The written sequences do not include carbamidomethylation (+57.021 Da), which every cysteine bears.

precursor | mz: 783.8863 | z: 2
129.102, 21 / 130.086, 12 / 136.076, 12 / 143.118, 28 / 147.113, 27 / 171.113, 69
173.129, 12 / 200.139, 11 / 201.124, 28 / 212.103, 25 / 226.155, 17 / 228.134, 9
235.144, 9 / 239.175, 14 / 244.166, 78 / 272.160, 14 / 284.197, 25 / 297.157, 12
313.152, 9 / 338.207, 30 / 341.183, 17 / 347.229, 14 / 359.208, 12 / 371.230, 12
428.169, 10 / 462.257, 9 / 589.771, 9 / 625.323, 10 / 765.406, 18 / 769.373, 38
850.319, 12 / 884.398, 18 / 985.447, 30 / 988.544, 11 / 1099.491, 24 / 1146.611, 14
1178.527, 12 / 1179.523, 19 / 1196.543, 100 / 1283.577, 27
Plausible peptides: {"VALSPNTDGSYDTVK": "99%"}
PTMs: none
Molecular formula: C67H107N17O26
Matched intensity: 69%
Cleavages seen: 11 of 14
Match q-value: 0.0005
Neutral mass: 1565.758 Da
Order taken from the database: V1-A2, G9-S10, T13-V14
Peaks accounted for: 129.10 [y(1)-H2O], 130.09 [y(1)-NH3], 136.08 [Y immonium], 143.12 [a(2)], 147.11 [y(1)], 171.11 [b(2)], 173.13 [LS-CO internal], 201.12 [LS internal], 212.10 [PN internal], 272.16 [ALS internal], 284.20 [b(3)], 313.15 [PNT internal], 347.23 [y(3)], 371.23 [b(4)], 462.26 [y(4)], 589.77 [y(11)-H2O 2+], 625.32 [y(5)], 769.37 [y(7)], 884.40 [y(8)], 985.45 [y(9)], 1099.49 [y(10)], 1178.53 [y(11)-H2O], 1179.52 [y(11)-NH3], 1196.54 [y(11)], 1283.58 [y(12)]

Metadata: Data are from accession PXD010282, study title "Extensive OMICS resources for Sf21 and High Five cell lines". Species in the dataset: Spodoptera frugiperda and Trichoplusia ni. Proteins were subjected to digestion with trypsin. Fragment peaks have been charge-reduced to 1+ wherever their charge could be determined.